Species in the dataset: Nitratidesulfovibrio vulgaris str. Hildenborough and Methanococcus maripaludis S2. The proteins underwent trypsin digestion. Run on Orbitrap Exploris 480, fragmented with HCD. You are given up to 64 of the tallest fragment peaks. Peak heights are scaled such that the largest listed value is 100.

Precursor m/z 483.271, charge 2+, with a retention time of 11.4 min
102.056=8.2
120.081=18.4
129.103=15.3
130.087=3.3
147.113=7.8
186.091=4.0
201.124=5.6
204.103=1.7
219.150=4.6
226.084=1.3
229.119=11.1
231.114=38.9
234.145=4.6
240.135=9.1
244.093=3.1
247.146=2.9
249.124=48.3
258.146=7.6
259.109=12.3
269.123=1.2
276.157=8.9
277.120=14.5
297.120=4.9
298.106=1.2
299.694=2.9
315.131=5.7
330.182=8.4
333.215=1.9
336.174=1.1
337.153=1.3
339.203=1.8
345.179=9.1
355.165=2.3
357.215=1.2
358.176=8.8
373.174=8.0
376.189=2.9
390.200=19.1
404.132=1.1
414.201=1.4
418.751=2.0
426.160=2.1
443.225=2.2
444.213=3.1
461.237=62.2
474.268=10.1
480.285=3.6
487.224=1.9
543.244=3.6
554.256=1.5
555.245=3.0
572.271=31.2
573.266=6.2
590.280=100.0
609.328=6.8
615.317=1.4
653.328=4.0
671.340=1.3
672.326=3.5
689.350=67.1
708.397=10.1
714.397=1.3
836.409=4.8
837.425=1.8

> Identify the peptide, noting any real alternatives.
EKVEFVSK (prob. 0.99)

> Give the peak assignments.
102.056 (a(1)) | 120.081 (F immonium) | 129.103 (y(1)-H2O) | 130.087 (y(1)-NH3) | 147.113 (y(1)) | 234.145 (y(2)) | 240.135 (b(2)-H2O) | 258.146 (b(2)) | 333.215 (y(3)) | 339.203 (b(3)-H2O) | 357.215 (b(3)) | 418.751 (y(7)(2+)) | 474.268 (p-H2O(2+)) | 480.285 (y(4)) | 609.328 (y(5)) | 615.317 (b(5)-H2O) | 708.397 (y(6))
Likely co-fragmented peptide: EFVEANEK [z=2] - 276.157 (y(2)) | 277.120 (b(2)) | 376.189 (b(3)) | 390.200 (y(3)) | 461.237 (y(4)) | 590.280 (y(5)) | 689.350 (y(6))